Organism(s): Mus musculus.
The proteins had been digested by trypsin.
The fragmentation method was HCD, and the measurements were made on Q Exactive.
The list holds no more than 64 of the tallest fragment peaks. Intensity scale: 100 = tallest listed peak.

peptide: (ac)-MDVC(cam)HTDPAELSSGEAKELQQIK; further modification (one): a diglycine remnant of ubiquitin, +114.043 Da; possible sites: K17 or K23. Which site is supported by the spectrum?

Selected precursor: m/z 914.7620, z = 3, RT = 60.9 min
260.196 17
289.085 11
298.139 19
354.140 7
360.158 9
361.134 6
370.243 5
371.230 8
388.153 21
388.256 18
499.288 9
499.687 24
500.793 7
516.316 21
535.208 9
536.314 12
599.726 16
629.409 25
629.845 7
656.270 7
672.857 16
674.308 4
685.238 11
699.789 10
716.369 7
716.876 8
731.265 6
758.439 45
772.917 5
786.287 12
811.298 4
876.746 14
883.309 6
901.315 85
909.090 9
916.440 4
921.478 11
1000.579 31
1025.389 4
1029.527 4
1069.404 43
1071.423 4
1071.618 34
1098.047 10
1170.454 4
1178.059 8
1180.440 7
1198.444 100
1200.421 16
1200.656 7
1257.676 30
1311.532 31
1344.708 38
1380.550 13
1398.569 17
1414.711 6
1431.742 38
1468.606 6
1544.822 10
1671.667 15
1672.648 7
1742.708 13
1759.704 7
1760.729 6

(ac)-MDVC(cam)HTDPAELSSGEAK(gg)ELQQIK, modified at K17. y3 at 388.256, y4 at 516.316 and y6 at 758.439 can be matched with the modification on K17, but not with it on K23.

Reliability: confident
Peak labels:
ion	m/z
y2	260.196
b2	289.085
internal-PAE	298.139
internal-HTD	354.140
a3	360.158
internal-SSGE	361.134
y3-H2O	370.243
y3-NH3	371.230
b3	388.153
y3	388.256
y4-NH3	499.288
b8^2+	499.687
y7^2+	500.793
y4	516.316
b9^2+	535.208
y8^2+	536.314
b10^2+	599.726
b11^2+	656.270
y11^2+	672.857
b5	685.238
b12^2+	699.789
y12^2+	716.369
y12^2+ isotope	716.876
y6	758.439
y13^2+	772.917
b6	786.287
b7-H2O	883.309
b7	901.315
precursor-NH3^3+	909.090
y16^2+	921.478
y7	1000.579
y18^2+	1029.527
b9	1069.404
y8	1071.618
y19^2+	1098.047
a10	1170.454
y20^2+	1178.059
b10-H2O	1180.440
b10	1198.444
y9	1200.656
y10	1257.676
b11	1311.532
y11	1344.708
b12-H2O	1380.550
b12	1398.569
y12-NH3	1414.711
y12	1431.742
y13	1544.822
b15	1671.667
b16	1742.708